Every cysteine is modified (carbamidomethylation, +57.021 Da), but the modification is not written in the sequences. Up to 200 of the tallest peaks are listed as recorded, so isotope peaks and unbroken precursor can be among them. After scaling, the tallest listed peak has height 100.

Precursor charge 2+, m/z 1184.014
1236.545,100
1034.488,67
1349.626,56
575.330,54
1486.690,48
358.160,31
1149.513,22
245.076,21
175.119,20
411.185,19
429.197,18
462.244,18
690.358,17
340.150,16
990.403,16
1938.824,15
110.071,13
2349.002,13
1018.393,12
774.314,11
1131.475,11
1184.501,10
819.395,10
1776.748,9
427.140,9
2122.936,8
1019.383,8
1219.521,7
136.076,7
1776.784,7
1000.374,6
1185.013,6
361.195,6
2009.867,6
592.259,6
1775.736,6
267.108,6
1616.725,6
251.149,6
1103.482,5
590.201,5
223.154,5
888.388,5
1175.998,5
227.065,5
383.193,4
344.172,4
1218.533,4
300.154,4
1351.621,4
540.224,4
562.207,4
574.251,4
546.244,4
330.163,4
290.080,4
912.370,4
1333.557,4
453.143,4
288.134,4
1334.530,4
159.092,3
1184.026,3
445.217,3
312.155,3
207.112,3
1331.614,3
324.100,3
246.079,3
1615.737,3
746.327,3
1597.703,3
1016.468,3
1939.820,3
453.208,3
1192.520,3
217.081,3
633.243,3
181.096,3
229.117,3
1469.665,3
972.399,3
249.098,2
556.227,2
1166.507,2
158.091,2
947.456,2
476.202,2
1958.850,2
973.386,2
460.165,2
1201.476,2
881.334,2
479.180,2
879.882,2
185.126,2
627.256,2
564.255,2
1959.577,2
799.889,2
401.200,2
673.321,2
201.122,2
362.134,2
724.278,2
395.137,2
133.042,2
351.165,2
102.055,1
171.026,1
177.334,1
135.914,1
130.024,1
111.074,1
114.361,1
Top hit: EDLAYCEHLSDSQEDITWR, 99%
Modified residues: only the fixed ones
Elemental formula: C100H147N27O38S
Intensity explained: 82%
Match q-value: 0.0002
Residues whose order the peaks leave open: E1-D2
Interpreted peaks:
* 175.119 = y1
* 361.195 = y2
* 462.244 = y3
* 575.330 = y4
* 690.358 = y5
* 819.395 = y6
* 947.456 = y7
* 1034.488 = y8
* 1149.513 = y9
* 1236.545 = y10
* 1349.626 = y11
* 1486.690 = y12
* 1615.737 = y13
* 888.388 = y14++
* 1938.824 = y15
* 2009.867 = y16
* 2122.936 = y17
* 245.076 = b2
* 358.160 = b3
* 429.197 = b4
* 592.259 = b5
* 881.334 = b7
* 1018.393 = b8
* 1131.475 = b9
* 158.091 = y1-NH3
* 344.172 = y2-NH3
* 445.217 = y3-NH3
* 1016.468 = y8-H2O
* 1218.533 = y10-H2O
* 1219.521 = y10-NH3
* 1331.614 = y11-H2O
* 1469.665 = y12-NH3
* 227.065 = b2-H2O
* 340.150 = b3-H2O
* 411.185 = b4-H2O
* 574.251 = b5-H2O
* 1000.374 = b8-H2O
* 102.055 = a1
* 217.081 = a2
* 330.163 = a3
* 401.200 = a4
* 990.403 = a8
* 1103.482 = a9
* 185.126 = internal LA
* 201.122 = internal LS
* 223.154 = internal HL-CO
* 229.117 = internal DL
* 249.098 = internal EH-H2O
* 251.149 = internal HL
* 267.108 = internal EH
* 288.134 = internal TW
* 290.080 = internal CE
* 300.154 = internal DLA
* 324.100 = internal YC
* 395.137 = internal AYC
* 427.140 = internal CEH
* 453.143 = internal YCE
* 453.208 = internal HLSD
* 460.165 = internal DSQE
* 540.224 = internal CEHL
* 590.201 = internal YCEH
* 110.071 = imm H
* 133.042 = imm C(cam)
* 136.076 = imm Y
* 159.092 = imm W
* 111.074 = imm H isotope
* 246.079 = b2 isotope
* 1939.820 = y15 isotope

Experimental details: The proteins had been digested by trypsin. Which instrument? Orbitrap Fusion Lumos.